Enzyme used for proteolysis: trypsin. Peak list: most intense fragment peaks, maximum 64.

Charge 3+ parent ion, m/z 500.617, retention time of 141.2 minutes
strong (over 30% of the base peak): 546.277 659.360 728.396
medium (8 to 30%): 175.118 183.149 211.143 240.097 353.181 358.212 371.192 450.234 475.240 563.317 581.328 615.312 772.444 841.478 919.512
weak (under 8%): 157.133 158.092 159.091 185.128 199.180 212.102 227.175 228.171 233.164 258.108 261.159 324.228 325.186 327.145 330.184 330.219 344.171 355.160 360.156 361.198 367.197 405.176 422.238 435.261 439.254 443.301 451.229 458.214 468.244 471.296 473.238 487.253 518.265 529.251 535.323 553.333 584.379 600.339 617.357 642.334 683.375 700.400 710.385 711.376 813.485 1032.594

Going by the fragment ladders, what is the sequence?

Precursor neutral mass is 1498.829 Da (m/z 500.617, charge state 3+).

y ions: C-terminus first, starting mass water plus a proton (19.018):
y1 175.118: +156.100 = R
y2 361.198: +186.080 = W
y3 475.240: +114.042 = N
y4 546.277: +71.037 = A
y5 659.360: +113.083 = L/I
y6 772.444: +113.084 = L/I
y7 919.512: +147.068 = F
y8 1032.594: +113.082 = L/I
From the last y ion up to MH+: 467.24 = an unassigned stretch

In the b series, reading runs from the N-terminus and begins at a proton (1.007):
b2 258.108: +257.101 = a gap that could be A + W, or C(+57.02) + P, or E + Q
b3 371.192: +113.084 = L/I
b4 468.244: +97.052 = P
b5 581.328: +113.084 = L/I
b6 728.396: +147.068 = F
b7 841.478: +113.082 = L/I

Putting the steps together: [257.101]LPLFLLANWR. This is not a full sequence. Leu and Ile weigh the same, so both are written L.

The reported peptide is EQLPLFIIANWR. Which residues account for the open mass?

- EQ: calculated 257.101, observed 257.101
Its calculated mass is 1498.830 Da, and the precursor gives 1498.829.

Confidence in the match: 99%
Identified fragments: 157.133 -> IA-CO internal; 158.092 -> y1-NH3+; 159.091 -> imm(W); 175.118 -> y1+; 183.149 -> LP-CO internal; 185.128 -> IA internal; 199.180 -> II-CO internal; 211.143 -> LP internal; 227.175 -> II internal; 233.164 -> LF-CO internal; 240.097 -> b2-H2O+; 258.108 -> b2+; 261.159 -> LF internal; 324.228 -> LPL internal; 330.184 -> y5++; 344.171 -> y2-NH3+; 353.181 -> b3-H2O+; 358.212 -> PLF internal; 361.198 -> y2+; 371.192 -> b3+; 450.234 -> b4-H2O+; 458.214 -> y3-NH3+; 468.244 -> b4+; 471.296 -> LPLF internal; 475.240 -> y3+; 529.251 -> y4-NH3+; 546.277 -> y4+; 553.333 -> a5+; 563.317 -> b5-H2O+; 581.328 -> b5+; 584.379 -> PLFII internal; 642.334 -> y5-NH3+; 659.360 -> y5+; 700.400 -> a6+; 710.385 -> b6-H2O+; 711.376 -> b6-NH3+; 728.396 -> b6+; 772.444 -> y6+; 813.485 -> a7+; 841.478 -> b7+; 919.512 -> y7+; 1032.594 -> y8+